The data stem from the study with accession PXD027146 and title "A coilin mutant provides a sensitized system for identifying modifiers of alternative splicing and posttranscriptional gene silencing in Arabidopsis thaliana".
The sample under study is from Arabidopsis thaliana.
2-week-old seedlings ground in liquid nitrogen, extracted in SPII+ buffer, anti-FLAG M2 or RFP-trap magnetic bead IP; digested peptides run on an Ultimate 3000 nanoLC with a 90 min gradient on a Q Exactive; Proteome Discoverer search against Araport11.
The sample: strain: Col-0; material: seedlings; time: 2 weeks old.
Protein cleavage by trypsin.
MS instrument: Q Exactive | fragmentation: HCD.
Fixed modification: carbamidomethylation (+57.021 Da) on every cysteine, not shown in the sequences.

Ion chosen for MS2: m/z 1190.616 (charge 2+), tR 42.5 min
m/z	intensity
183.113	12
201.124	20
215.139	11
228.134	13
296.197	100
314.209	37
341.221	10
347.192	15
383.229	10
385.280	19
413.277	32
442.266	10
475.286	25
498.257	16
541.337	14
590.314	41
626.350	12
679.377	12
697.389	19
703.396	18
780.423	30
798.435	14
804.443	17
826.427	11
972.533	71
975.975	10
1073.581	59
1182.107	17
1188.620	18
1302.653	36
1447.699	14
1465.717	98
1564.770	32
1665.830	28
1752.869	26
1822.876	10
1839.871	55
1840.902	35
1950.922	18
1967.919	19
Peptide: VTIVQSSTVYNDTPATIDKAEK
Match confidence: low
Alternative assignments: VTIVQSSTVYNDTPATLDKAEK (low)
Peak annotations, assuming the first: 183.11 b2-H2O | 201.12 b2 | 215.14 internal TI | 228.13 internal VQ | 296.20 b3-H2O | 314.21 b3 | 341.22 internal IVQ | 347.19 y3 | 383.23 internal PATI | 385.28 a4 | 413.28 b4 | 442.27 internal TIVQ | 475.29 y4 | 498.26 internal PATID | 541.34 b5 | 590.31 y5 | 626.35 internal PATIDK | 697.39 b7-H2O | 703.40 y6 | 798.44 b8-H2O | 804.44 y7 | 972.53 y9 | 975.98 y18-NH3++ | 1073.58 y10 | 1182.11 prec-NH3++ | 1188.62 y11 | 1302.65 y12 | 1447.70 y13-H2O | 1465.72 y13 | 1564.77 y14 | 1665.83 y15 | 1752.87 y16 | 1822.88 y17-NH3 | 1839.87 y17 | 1950.92 y18-NH3 | 1967.92 y18